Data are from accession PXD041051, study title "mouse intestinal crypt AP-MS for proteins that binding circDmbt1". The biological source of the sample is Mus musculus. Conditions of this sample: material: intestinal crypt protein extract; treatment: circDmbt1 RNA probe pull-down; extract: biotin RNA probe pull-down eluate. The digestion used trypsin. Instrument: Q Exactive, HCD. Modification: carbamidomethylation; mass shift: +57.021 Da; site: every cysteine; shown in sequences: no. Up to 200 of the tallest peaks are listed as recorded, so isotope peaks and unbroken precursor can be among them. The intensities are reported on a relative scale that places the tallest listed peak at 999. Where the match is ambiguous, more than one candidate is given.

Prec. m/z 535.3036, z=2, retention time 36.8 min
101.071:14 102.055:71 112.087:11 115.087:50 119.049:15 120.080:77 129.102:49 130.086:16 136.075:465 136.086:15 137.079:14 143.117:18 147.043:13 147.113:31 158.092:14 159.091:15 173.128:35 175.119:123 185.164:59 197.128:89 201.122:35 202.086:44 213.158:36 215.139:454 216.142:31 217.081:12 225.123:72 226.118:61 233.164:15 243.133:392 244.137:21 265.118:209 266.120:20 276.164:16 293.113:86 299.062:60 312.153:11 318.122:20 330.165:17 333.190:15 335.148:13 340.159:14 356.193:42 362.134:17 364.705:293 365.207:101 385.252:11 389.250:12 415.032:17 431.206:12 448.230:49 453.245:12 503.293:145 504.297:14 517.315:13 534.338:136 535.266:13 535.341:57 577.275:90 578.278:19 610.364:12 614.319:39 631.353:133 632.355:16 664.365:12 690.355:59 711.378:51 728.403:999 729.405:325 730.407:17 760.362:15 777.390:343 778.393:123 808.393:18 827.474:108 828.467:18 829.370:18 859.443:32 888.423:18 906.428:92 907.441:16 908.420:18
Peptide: ELVPQNLTR, probability 99%
Formula: C46H80N14O15; Calculated monoisotopic mass: 1068.5928 Da; Bond coverage: 7 of 8; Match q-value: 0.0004; Protein's organism: Mus musculus; Neutral mass: 1068.593 Da
Fragment annotation: 101.071 [imm. Q]; 102.055 [a1]; 112.087 [imm. R-17]; 158.092 [y1-17]; 175.119 [y1]; 185.164 [internal LV-28]; 197.128 [internal VP]; 213.158 [internal LV]; 215.139 [a2]; 216.142 [a2 iso1]; 225.123 [b2-18]; 226.118 [internal PQ]; 243.133 [b2]; 244.137 [b2 iso1]; 276.164 [y2]; 340.159 [internal PQN]; 356.193 [y6-17(2+)]; 364.705 [y6(2+)]; 365.207 [y6(2+) iso1]; 389.250 [y3]; 453.245 [internal PQNL]; 503.293 [y4]; 504.297 [y4 iso1]; 614.319 [y5-17]; 631.353 [y5]; 632.355 [y5 iso1]; 711.378 [y6-17]; 728.403 [y6]; 729.405 [y6 iso1]; 730.407 [y6 iso2]; 827.474 [y7]